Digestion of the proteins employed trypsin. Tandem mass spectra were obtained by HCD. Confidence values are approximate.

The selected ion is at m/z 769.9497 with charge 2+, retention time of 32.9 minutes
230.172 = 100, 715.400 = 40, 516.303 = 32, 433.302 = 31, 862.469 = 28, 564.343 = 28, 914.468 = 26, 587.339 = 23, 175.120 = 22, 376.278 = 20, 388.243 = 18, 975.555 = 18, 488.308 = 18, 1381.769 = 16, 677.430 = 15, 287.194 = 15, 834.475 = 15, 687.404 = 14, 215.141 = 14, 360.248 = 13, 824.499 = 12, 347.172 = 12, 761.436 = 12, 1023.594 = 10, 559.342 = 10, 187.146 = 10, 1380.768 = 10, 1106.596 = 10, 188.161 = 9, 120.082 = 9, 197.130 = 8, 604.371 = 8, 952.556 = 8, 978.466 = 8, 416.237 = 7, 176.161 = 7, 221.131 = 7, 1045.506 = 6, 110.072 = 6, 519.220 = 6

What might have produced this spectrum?
[TMT6plex]-GTQAQFIMGK[TMT6plex] (0.99)

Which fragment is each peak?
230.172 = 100 cleaved tag, 715.400 = 40 b5, 516.303 = 32 b3, 433.302 = 31 y2, 862.469 = 28 b6, 564.343 = 28 y3, 914.468 = 26 unknown, 587.339 = 23 b4, 175.120 = 22 unknown, 376.278 = 20 y1, 388.243 = 18 b2, 975.555 = 18 b7, 488.308 = 18 a3, 1381.769 = 16 unknown, 677.430 = 15 y4, 287.194 = 15 b1, 834.475 = 15 a6, 687.404 = 14 a5, 215.141 = 14 unknown, 360.248 = 13 a2, 824.499 = 12 y5, 347.172 = 12 AQF internal, 761.436 = 12 precursor-NH3++, 1023.594 = 10 y7, 559.342 = 10 a4, 187.146 = 10 unknown, 1380.768 = 10 unknown, 1106.596 = 10 b8, 188.161 = 9 unknown, 120.082 = 9 imm(F), 197.130 = 8 unknown, 604.371 = 8 unknown, 952.556 = 8 y6, 978.466 = 8 unknown, 416.237 = 7 unknown, 176.161 = 7 unknown, 221.131 = 7 unknown, 1045.506 = 6 unknown, 110.072 = 6 unknown, 519.220 = 6 unknown